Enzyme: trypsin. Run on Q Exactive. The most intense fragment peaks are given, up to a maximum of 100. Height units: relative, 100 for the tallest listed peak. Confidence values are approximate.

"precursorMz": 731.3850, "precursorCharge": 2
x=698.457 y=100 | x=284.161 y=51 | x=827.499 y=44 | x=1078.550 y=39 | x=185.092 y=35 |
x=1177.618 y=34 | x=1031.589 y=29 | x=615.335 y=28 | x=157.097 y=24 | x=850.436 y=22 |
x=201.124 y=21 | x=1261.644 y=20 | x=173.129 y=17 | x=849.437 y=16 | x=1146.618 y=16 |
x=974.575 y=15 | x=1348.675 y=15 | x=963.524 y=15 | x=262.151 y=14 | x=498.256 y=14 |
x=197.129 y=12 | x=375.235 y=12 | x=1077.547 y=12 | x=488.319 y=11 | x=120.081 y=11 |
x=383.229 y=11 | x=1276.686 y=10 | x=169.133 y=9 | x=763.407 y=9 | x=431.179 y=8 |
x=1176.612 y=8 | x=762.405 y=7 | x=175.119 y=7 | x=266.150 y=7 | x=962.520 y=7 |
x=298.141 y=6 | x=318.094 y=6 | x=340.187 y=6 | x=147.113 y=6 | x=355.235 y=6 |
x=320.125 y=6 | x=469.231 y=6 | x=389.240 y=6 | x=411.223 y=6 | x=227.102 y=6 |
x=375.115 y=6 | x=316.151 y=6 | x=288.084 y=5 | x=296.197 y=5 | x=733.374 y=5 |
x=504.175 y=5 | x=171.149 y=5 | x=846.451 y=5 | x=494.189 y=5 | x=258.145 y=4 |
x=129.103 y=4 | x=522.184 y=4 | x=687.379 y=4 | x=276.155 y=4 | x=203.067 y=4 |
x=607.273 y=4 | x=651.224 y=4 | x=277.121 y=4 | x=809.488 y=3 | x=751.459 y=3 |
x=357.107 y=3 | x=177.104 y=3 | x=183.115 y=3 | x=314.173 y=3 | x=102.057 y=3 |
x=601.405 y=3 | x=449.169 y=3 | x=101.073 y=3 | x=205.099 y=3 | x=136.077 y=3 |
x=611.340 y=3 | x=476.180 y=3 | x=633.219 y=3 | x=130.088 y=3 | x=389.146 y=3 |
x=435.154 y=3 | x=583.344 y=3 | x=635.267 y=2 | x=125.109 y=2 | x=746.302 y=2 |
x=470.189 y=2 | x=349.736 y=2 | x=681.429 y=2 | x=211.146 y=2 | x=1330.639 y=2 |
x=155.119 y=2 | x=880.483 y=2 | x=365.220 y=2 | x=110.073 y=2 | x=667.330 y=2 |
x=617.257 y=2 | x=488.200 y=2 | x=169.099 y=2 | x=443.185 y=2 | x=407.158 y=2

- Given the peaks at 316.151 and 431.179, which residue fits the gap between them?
  Gap of 115.028 observed, consistent with residue mass 115.027 for aspartate (D).

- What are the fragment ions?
  m/z 175.119: y1 +R
m/z 262.151: y2 +S
m/z 375.235: y3 +L
m/z 488.319: y4 +L
m/z 601.405: y5 +I
m/z 698.457: y6 +P
m/z 349.736: y6++
m/z 827.499: y7 +E
m/z 974.575: y8 +F
m/z 1031.589: y9 +G
m/z 1146.618: y10 +D
m/z 1261.644: y11 +D
m/z 1348.675: y12 +S
m/z 201.124: b2 +LS
m/z 316.151: b3 +D
m/z 431.179: b4 +D
m/z 488.200: b5 +G
m/z 635.267: b6 +F
m/z 681.429: y6-NH3
m/z 809.488: y7-H2O
m/z 183.115: b2-H2O
m/z 298.141: b3-H2O
m/z 470.189: b5-H2O
m/z 617.257: b6-H2O
m/z 746.302: b7-H2O
m/z 173.129: a2
m/z 607.273: a6
m/z 177.104: int GF-CO
m/z 203.067: int SD
m/z 205.099: int GF
m/z 211.146: int PI
m/z 227.102: int EP
m/z 277.121: int FE
m/z 288.084: int DDG
m/z 318.094: int SDD
m/z 320.125: int DGF
m/z 340.187: int EPI
m/z 375.115: int SDDG
m/z 435.154: int DDGF
m/z 449.169: int DGFE
m/z 102.057: imm. E
m/z 120.081: imm. F

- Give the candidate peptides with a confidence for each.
  LSDDGFEPILLSR, probability 99%
Apparently also in the isolation window: SPVVDISFPEIEK (2+, m/z 730.39): y1 147.113, b2 185.092, y2 276.155, b3 284.161, b4 383.229, y3 389.240, b5 498.256, b6 611.340, y5 615.335, y6 762.405, y7 849.437, y8 962.520, y9 1077.547, y10 1176.612